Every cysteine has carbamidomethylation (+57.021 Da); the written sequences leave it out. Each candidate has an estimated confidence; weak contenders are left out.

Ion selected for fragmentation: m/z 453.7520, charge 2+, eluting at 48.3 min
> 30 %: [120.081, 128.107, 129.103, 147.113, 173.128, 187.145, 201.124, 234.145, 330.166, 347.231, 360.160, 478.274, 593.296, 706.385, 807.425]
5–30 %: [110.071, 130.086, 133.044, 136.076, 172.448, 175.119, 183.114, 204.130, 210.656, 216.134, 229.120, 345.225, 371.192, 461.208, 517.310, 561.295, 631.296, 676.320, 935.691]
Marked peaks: 173.13 (a2), 234.15 (y2), 593.30 (y5), 330.17 (int TLD), 706.39 (y6), 360.16 (int LDM), 807.43 (y7), 201.12 (b2), 129.10 (y1-18), 347.23 (y3), 147.11 (y1), 478.27 (y4), 216.13 (y2-18), 130.09 (y1-17), 229.12 (int LD), 183.11 (b2-18), 461.21 (int TLDM)
Matches: {"VTLDMISK": "99%"}
Theoretical neutral mass: 905.4892 Da | Bond coverage: 7 of 7 | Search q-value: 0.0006 | From protein: Low-density lipoprotein receptor-related protein 2 (LRP2, P98164) | Position in protein: 562-569 | Taxon: Homo sapiens | Cleavage: one end was not made by the enzyme | Residues the ladder does not order: none

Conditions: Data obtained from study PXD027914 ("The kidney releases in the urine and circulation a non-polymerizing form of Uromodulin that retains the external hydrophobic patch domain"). The sample originates from Homo sapiens. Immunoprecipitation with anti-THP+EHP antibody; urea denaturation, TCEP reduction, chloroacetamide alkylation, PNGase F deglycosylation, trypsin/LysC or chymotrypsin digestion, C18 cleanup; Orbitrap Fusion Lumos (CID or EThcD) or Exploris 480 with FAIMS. Conditions of this sample: material: urine; method: Orbitrap Exploris 480, FAIMS 3 compensation voltages, 180 min gradient. Protease used: trypsin. Spectra were acquired by HCD fragmentation.